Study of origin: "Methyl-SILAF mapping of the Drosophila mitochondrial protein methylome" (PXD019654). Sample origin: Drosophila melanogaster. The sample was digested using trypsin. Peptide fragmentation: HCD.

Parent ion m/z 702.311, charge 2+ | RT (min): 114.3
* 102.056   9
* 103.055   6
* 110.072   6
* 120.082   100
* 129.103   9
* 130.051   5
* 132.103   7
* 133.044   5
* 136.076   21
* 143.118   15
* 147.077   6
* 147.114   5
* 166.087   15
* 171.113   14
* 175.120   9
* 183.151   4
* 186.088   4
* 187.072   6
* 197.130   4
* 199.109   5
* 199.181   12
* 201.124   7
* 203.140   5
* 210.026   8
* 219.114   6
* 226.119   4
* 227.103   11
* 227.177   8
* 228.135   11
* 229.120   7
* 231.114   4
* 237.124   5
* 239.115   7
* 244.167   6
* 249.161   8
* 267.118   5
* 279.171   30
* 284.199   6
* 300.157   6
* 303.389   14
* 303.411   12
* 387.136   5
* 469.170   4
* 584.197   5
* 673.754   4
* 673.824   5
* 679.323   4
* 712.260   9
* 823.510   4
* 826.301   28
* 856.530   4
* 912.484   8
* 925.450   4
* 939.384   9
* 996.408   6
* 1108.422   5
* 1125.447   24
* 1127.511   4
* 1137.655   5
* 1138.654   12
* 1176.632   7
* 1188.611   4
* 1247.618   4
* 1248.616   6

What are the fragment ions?
ion	m/z
immonium E	102.056
immonium H	110.072
immonium F	120.082
y1	132.103
b2	239.115
y2	279.171
int. LGE	300.157
b4	469.170
b5	584.197
b7	712.260
b8	826.301
b9	939.384
b10	996.408
b11-NH3	1108.422
b11	1125.447

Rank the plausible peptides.
THDDDGANLGEFL (near certain, 99%)

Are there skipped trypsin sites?
None.

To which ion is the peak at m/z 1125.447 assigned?
m/z 1125.447, ion b11, the first 11 residues (THDDDGANLGE), charge 1+.

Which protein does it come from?
Carboxypeptidase (anon-WO02059370.13, Q9VDT5), residues 333 to 345.

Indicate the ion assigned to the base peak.
That's immonium F at m/z 120.082, in other words the immonium ion of phenylalanine.